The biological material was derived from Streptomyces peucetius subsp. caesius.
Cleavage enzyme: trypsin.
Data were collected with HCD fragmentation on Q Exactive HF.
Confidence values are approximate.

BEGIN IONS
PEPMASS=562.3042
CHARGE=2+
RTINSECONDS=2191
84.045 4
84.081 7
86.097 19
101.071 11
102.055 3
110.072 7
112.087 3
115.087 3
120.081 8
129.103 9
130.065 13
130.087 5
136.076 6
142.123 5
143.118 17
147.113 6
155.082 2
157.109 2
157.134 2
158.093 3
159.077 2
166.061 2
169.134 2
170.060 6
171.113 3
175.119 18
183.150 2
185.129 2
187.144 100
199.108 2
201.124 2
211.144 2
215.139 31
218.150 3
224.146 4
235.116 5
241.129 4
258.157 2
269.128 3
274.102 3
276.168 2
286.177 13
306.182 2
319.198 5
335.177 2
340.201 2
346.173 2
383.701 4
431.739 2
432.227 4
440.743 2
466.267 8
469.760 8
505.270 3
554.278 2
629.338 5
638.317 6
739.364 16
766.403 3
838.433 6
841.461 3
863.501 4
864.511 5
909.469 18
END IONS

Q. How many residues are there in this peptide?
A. Number of residues: 11.

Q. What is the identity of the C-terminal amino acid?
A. K (lysine).

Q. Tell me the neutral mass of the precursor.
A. Result 1122.594 Da; calc: (m/z − 1.00728) × 2.

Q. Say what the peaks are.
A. 187.144 = a2, 215.139 = b2, 86.097 = immonium L/I, 909.469 = y9, 143.118 = internal AV-CO, 739.364 = y7, 286.177 = b3, 129.103 = y1-H2O, 120.081 = immonium F, 466.267 = y4, 84.081 = immonium K-NH3, 147.113 = y1, 638.317 = y6, 838.433 = y8, 130.087 = y1-NH3, 319.198 = y3, 171.113 = internal AV, 218.150 = y2, 274.102 = internal TGD, 201.124 = y2-NH3, 157.134 = internal IA-CO, 185.129 = internal IA, 159.077 = internal TG

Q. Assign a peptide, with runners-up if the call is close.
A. TIAVTGDFTAK
Estimated probability: 0.99

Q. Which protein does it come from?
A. ABC transporter permease (OGH68_14375, A0ABY6I8I8), residues 169 to 179.

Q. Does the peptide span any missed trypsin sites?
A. No missed cleavages.

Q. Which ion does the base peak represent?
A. The signal at m/z 187.144 corresponds to a2, namely the first 2 residues (TI), charge 1+, minus CO.

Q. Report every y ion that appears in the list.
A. y1, y2, y3, y4, y6, y7, y8 and y9.